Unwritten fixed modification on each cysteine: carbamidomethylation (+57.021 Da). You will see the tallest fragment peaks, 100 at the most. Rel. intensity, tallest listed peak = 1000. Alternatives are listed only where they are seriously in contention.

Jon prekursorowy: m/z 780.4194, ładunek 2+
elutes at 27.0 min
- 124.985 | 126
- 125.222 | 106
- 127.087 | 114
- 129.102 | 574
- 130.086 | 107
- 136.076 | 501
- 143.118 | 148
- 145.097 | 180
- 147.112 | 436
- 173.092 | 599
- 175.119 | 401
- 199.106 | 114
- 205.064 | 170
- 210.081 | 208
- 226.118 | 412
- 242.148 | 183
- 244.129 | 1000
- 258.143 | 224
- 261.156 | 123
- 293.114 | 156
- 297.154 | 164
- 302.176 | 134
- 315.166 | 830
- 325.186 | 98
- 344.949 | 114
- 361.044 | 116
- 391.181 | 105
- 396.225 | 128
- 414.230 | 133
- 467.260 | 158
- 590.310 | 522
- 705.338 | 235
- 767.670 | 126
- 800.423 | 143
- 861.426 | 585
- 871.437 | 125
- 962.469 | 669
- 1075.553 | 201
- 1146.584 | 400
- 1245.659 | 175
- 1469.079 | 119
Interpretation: TAAAVALTGVDKADEK
Confidence in the match: 0.99
PTMs: none | Theoretical neutral mass: 1558.8203 Da | Precursor error: +2.6 ppm | Share of listed intensity explained: 72% | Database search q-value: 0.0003 | Protein match: 60S ribosomal protein L7a (PHATRDRAFT_23079, B7GA10) | Protein positions: 187-202 | Protein's organism: Phaeodactylum tricornutum | Precursor neutral mass: 1558.824 Da
Ion assignments: y1-H2O at 129.10; y1-NH3 at 130.09; a2 at 145.10; y1 at 147.11; b2 at 173.09; b3-H2O at 226.12; int. AAV at 242.15; b3 at 244.13; y2-H2O at 258.14; b4-H2O at 297.15; b4 at 315.17; y3 at 391.18; b5-H2O at 396.23; b5 at 414.23; b6-H2O at 467.26; y5 at 590.31; y6 at 705.34; y8 at 861.43; y9 at 962.47; y10 at 1075.55; y11 at 1146.58; y12 at 1245.66

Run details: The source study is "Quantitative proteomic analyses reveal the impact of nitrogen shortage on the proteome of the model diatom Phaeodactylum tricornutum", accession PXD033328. Sample from Phaeodactylum tricornutum. Sample details: strain: Pt1 CCMP2561; material: cells; time: 7 days. Cleaved with trypsin. Spectra were recorded on Q Exactive HF using HCD fragmentation.